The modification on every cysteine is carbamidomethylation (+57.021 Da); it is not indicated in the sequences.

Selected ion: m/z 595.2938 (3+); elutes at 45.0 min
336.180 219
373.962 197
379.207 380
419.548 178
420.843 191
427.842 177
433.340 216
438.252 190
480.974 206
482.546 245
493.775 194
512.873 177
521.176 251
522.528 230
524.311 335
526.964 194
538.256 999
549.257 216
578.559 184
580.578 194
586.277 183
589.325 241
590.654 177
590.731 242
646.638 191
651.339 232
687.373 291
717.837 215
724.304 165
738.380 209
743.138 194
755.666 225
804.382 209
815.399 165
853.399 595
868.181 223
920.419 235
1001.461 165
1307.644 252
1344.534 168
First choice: YGQKPLPFDSLN(deam)TFR [0.80]
Measured neutral mass: 1782.860 Da
Assigned peaks: y4 at 538.256; y7 at 853.399; b6 at 687.373; y11 at 1307.644; y5 at 651.339; y9^2+ at 549.257; y6 at 738.380

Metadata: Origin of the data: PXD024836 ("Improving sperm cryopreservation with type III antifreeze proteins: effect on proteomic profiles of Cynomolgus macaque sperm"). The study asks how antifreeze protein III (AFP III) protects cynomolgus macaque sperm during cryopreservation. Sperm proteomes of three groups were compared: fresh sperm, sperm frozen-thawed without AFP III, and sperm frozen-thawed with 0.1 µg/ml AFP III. Sample details: organism: Macaca fascicularis; material: sperm. The proteins were cleaved with trypsin. Source instrument: timsTOF Pro.